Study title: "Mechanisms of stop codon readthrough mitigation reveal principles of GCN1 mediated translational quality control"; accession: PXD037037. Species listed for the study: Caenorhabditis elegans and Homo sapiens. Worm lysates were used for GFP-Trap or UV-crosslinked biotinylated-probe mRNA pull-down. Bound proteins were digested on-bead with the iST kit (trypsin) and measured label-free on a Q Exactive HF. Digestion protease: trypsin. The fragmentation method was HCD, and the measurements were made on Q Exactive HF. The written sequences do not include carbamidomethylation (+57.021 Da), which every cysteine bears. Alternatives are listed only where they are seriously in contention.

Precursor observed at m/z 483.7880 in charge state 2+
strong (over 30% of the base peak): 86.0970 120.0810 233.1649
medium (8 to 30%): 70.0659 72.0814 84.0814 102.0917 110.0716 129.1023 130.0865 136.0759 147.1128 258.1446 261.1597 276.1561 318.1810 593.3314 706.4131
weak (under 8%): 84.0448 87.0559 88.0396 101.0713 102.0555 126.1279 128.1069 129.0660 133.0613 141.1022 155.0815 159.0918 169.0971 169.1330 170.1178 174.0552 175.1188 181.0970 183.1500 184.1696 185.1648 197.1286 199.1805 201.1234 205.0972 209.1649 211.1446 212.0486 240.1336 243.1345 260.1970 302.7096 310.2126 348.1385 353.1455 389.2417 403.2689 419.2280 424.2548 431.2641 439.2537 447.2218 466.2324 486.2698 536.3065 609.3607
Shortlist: {"FILGFIEK": "99%"}
Modifications: none
Calculated mass: 965.5586 Da
Backbone bonds with an ion: 6 of 7
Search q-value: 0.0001
Source protein: RING-type domain-containing protein (C56A3.4, Q18875)
Measured neutral mass: 965.561 Da
Residues whose order the peaks leave open: F1-I2
Marked peaks:
84.04,immonium E-H2O
84.08,immonium K-NH3
86.10,immonium L/I
102.06,immonium E
120.08,immonium F
129.10,y1-H2O
130.09,y1-NH3
147.11,y1
205.10,int GF
233.16,a2
243.13,int IE
258.14,y2-H2O
261.16,b2
276.16,y2
318.18,int LGF
389.24,y3
403.27,a4
431.26,b4
447.22,int GFIE
536.31,y4
593.33,y5
706.41,y6